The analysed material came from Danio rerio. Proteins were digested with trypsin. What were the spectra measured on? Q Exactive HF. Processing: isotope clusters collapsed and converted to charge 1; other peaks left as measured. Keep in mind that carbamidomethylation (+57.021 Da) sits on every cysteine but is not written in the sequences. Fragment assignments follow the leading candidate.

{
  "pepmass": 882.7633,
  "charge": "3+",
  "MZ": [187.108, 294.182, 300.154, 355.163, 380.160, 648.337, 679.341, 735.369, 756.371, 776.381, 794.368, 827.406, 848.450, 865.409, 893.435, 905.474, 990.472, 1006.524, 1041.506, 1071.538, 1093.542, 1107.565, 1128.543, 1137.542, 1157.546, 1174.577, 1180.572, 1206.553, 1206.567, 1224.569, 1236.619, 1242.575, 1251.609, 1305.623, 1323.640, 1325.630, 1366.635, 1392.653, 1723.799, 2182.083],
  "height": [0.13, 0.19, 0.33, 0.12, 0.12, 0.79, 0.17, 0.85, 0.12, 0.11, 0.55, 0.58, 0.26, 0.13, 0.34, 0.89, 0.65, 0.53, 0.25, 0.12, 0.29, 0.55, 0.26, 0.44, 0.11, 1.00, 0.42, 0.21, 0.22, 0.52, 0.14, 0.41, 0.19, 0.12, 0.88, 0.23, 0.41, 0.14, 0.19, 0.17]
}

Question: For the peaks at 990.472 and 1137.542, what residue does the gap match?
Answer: The gap is 147.070, which matches phenylalanine (F), residue mass 147.068.

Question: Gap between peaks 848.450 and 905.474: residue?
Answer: Taking the difference yields 57.024, in agreement with glycine (G), residue mass 57.021.

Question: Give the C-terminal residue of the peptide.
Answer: That is lysine (K).

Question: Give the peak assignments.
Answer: 294.182: y2; 648.337: y5; 735.369: y6; 848.450: y7; 905.474: y8; 1006.524: y9; 1107.565: y10; 1236.619: y11; 756.371: b7; 827.406: b8; 990.472: b9; 1137.542: b10; 1224.569: b11; 1323.640: b12; 1206.567: b11-H2O; 1305.623: b12-H2O; 1392.653: b13-H2O; 1723.799: b16-H2O; 187.108: internal SV; 355.163: internal PEQ

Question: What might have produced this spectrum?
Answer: KGPAECLAYFSVSETTGLSPEQFK
Estimated confidence: very high

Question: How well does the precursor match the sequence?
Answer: Since the calculated m/z is 882.7634, the error works out to -0.1 ppm.

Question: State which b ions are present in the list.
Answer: b7, b8, b9, b10, b11 and b12.